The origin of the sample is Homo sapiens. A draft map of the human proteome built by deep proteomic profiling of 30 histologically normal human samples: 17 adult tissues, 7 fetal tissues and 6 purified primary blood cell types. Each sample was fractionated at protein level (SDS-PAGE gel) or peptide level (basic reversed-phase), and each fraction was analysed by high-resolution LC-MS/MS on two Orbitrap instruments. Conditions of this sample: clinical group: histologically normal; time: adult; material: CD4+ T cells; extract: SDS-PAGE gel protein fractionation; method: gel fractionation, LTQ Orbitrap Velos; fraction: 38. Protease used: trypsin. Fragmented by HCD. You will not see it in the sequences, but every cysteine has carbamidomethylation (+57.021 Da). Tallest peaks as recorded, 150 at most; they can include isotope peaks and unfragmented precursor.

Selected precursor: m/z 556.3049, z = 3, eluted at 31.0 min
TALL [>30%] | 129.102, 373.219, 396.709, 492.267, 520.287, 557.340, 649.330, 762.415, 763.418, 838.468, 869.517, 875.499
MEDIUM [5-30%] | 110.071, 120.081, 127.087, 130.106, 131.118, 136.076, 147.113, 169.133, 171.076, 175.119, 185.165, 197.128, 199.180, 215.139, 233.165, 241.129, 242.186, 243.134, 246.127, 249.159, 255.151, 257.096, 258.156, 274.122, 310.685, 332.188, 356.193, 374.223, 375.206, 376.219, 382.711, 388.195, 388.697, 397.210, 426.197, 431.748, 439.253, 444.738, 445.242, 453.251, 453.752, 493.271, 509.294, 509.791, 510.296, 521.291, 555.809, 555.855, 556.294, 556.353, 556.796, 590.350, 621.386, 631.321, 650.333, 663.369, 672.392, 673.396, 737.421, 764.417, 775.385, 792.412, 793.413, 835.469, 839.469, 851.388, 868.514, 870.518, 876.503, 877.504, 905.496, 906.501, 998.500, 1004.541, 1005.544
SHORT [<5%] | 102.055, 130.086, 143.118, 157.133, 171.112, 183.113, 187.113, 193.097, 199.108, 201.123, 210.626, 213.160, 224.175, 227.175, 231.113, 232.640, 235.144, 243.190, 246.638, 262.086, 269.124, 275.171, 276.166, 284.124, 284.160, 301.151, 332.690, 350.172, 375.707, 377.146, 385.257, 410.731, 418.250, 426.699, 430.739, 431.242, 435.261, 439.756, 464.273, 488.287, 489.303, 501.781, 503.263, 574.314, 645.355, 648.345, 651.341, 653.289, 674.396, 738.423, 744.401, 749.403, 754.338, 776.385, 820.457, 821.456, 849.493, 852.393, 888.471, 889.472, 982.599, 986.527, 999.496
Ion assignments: 175.119 (y1) | 276.166 (y2) | 373.219 (y3) | 187.113 (y3++) | 520.287 (y4) | 649.330 (y5) | 762.415 (y6) | 875.499 (y7) | 1004.541 (y8) | 258.156 (b2) | 492.267 (b4) | 246.638 (b4++) | 663.369 (b5) | 332.188 (b5++) | 792.412 (b6) | 396.709 (b6++) | 905.496 (b7) | 453.251 (b7++) | 574.314 (b9++) | 356.193 (y3-NH3) | 503.263 (y4-NH3) | 631.321 (y5-H2O) | 744.401 (y6-H2O) | 986.527 (y8-H2O) | 648.345 (y10-NH3++) | 241.129 (b2-NH3) | 645.355 (b5-H2O) | 775.385 (b6-NH3) | 388.195 (b6-NH3++) | 888.471 (b7-NH3) | 444.738 (b7-NH3++) | 464.273 (a4) | 764.417 (a6) | 877.504 (a7) | 171.112 (PT-CO internal) | 199.108 (PT internal) | 199.180 (IL-CO internal) | 215.139 (EI-CO internal) | 227.175 (IL internal) | 243.134 (EI internal) | 301.151 (K[Carbamyl]E internal) | 102.055 (imm(E)) | 110.071 (imm(H)) | 120.081 (imm(F)) | 332.690 (b5++ 13C) | 374.223 (y3 13C) | 388.697 (b6-NH3++ 13C) | 397.210 (b6++ 13C) | 445.242 (b7-NH3++ 13C) | 453.752 (b7++ 13C) | 493.271 (b4 13C) | 521.291 (y4 13C) | 650.333 (y5 13C) | 651.341 (y5 13C2) | 763.418 (y6 13C) | 776.385 (b6-NH3 13C) | 793.413 (b6 13C) | 876.503 (y7 13C) | 889.472 (b7-NH3 13C) | 906.501 (b7 13C) | 1005.544 (y8 13C)
Candidate: TRPHK[Carbamyl]EILEFPTR, 98%
PTMs: carbamylation on K5
Formula: C74H119N23O21
Monoisotopic mass: 1665.8951 Da
Organism: Homo sapiens
Order not shown by the fragments: T1-R2, P3-H4